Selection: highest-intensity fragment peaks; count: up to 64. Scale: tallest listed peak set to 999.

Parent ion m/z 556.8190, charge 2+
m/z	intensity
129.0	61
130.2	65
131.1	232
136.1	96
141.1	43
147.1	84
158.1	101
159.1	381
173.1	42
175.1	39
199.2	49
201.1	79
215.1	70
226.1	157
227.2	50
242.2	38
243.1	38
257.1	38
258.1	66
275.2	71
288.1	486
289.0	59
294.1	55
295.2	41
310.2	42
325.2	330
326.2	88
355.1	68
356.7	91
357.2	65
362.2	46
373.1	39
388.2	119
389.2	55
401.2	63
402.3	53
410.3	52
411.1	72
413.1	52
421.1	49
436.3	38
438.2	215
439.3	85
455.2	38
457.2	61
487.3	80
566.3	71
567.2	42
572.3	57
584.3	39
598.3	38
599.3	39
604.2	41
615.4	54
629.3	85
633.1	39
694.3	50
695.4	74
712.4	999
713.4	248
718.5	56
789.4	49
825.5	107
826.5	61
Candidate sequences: {"SAEIPQVIQK": "confident"}
PTMs: none | Molecular formula: C49H85N13O16 | Monoisotopic mass: 1111.6237 Da | Error: -0.2 ppm | Explained intensity: 50% | Backbone bonds with an ion: 8 of 9 | From protein: (2Fe-2S) ferredoxin domain-containing protein (Tery_4280, Q10WU7) | Location: 207-216
Peak labels:
129.0	61	?
130.2	65	?
131.1	232	a2
136.1	96	?
141.1	43	b2-18
147.1	84	y1
158.1	101	?
159.1	381	b2
173.1	42	?
175.1	39	?
199.2	49	?
201.1	79	?
215.1	70	?
226.1	157	?
227.2	50	?
242.2	38	?
243.1	38	?
257.1	38	?
258.1	66	y2-17
275.2	71	y2
288.1	486	b3
289.0	59	?
294.1	55	?
295.2	41	?
310.2	42	?
325.2	330	?
326.2	88	?
355.1	68	?
356.7	91	y6^2
357.2	65	?
362.2	46	?
373.1	39	a4
388.2	119	y3
389.2	55	?
401.2	63	b4
402.3	53	?
410.3	52	?
411.1	72	?
413.1	52	?
421.1	49	?
436.3	38	?
438.2	215	?
439.3	85	?
455.2	38	?
457.2	61	?
487.3	80	y4
566.3	71	?
567.2	42	?
572.3	57	?
584.3	39	?
598.3	38	?
599.3	39	?
604.2	41	?
615.4	54	y5
629.3	85	?
633.1	39	?
694.3	50	?
695.4	74	?
712.4	999	y6
713.4	248	y6 iso1
718.5	56	?
789.4	49	?
825.5	107	y7
826.5	61	y7 iso1

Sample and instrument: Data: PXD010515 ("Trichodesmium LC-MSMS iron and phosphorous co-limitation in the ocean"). Organism of origin: Trichodesmium erythraeum IMS101. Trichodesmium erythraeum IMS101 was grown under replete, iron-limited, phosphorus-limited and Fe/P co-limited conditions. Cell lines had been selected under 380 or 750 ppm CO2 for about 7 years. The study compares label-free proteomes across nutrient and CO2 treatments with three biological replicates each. The sample: strain: IMS101. Cleavage enzyme: trypsin. The instrument used was Orbitrap Fusion. MS2 resolution: low (0.5 m/z tolerance).